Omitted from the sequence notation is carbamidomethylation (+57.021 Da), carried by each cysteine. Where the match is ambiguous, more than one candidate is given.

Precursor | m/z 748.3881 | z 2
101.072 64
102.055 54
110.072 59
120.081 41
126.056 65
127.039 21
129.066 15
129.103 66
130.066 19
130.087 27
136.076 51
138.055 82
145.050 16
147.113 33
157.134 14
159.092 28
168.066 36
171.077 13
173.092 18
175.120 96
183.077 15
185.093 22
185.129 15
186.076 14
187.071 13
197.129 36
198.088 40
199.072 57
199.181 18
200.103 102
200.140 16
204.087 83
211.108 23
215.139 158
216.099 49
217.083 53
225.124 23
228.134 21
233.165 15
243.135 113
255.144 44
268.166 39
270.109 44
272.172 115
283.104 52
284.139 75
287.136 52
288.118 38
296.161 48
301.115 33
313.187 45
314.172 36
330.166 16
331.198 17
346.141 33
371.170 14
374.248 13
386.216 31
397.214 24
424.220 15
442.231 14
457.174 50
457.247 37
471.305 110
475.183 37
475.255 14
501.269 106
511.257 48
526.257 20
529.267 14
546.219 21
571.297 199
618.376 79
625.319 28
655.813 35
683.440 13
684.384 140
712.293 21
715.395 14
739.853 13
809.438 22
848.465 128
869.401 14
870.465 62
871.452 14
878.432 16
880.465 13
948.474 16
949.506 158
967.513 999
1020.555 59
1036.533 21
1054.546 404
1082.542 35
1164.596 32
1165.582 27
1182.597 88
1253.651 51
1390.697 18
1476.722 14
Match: ELAQSPWINANPR [99%]
PTMs: none; Monoisotopic mass: 1494.7579 Da; Precursor mass error: +2.5 ppm; Matched intensity: 61%; Taxon: Trypanosoma brucei; Precursor neutral mass: 1494.762 Da; Residues whose order the peaks leave open: E1-L2, N9-A10
Explained peaks: 101.072: imm. Q, 102.055: a1, 157.134: int(LA-CO), 159.092: imm. W, 175.120: y1, 185.093: int(SP), 185.129: int(LA), 198.088: int(QS-H2O), 200.103: int(AQ), 200.140: int(IN-CO), 215.139: a2, 216.099: int(QS), 225.124: b2-H2O, 228.134: int(IN), 243.135: b2, 255.144: y2-NH3, 272.172: y2, 284.139: int(PW), 287.136: int(AQS), 296.161: b3-H2O, 313.187: int(LAQ), 314.172: b3, 371.170: int(SPW), 386.216: y3, 424.220: b4-H2O, 442.231: b4, 501.269: a5, 511.257: b5-H2O, 529.267: b5, 571.297: y5, 684.384: y6, 870.465: y7, 967.513: y8, 1036.533: y9-H2O, 1054.546: y9, 1164.596: y10-H2O, 1165.582: y10-NH3, 1182.597: y10, 1253.651: y11

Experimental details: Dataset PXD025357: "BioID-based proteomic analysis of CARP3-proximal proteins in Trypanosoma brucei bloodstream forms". The sample was sourced from Trypanosoma brucei. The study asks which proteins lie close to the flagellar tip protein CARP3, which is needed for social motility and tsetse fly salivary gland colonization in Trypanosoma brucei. Experimental condition: material: cells; time: bloodstream form. Protein cleavage by trypsin. Spectra were acquired on Q Exactive. Multiply charged fragments may be listed at their singly charged m/z, since the data were charge-deconvoluted.